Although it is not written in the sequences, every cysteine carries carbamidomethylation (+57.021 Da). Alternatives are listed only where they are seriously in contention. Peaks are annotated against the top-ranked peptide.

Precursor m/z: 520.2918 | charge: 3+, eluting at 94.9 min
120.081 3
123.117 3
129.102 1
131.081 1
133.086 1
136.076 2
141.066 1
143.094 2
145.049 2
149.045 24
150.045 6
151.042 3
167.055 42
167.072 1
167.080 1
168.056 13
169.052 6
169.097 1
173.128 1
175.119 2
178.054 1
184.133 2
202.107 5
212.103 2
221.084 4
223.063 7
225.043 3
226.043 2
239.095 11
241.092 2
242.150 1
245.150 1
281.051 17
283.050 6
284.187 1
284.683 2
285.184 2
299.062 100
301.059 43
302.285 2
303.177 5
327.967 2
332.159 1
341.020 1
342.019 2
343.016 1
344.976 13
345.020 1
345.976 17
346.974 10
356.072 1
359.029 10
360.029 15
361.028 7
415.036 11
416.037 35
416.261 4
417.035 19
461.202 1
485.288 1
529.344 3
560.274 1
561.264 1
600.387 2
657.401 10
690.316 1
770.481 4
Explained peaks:
175.119: y1+
303.177: y3+
416.261: y4+
529.344: y5+
600.387: y6+
657.401: y7+
770.481: y8+
561.264: b6+
690.316: b7+
141.066: b2-H2O+
212.103: b3-H2O+
131.081: a2+
136.076: immonium Y
Shortlist:
1. ASAPAYEVLGALLGAR, 0.90
Elemental formula: C70H115N19O21
Precursor mass error: +1.3 ppm
Matched intensity: 8%
Taxon: Ectocarpus siliculosus
Observed mass: 1557.854 Da
Peptide ends: one end was not made by the enzyme
Residues the ladder does not order: A1-Y6, G14-A15

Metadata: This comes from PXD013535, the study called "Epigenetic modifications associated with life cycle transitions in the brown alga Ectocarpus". The sample was sourced from Ectocarpus siliculosus. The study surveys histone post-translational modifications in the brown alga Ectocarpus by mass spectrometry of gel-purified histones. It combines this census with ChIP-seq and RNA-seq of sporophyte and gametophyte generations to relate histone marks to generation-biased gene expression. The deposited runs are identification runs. Sample conditions: strain: Ec32; material: histones from isolated nuclei; extract: acid-extracted histones, SDS-PAGE gel band, protease digest. The protein sample was treated with trypsin for digestion. The fragmentation method was HCD, and the measurements were made on Q Exactive HF-X.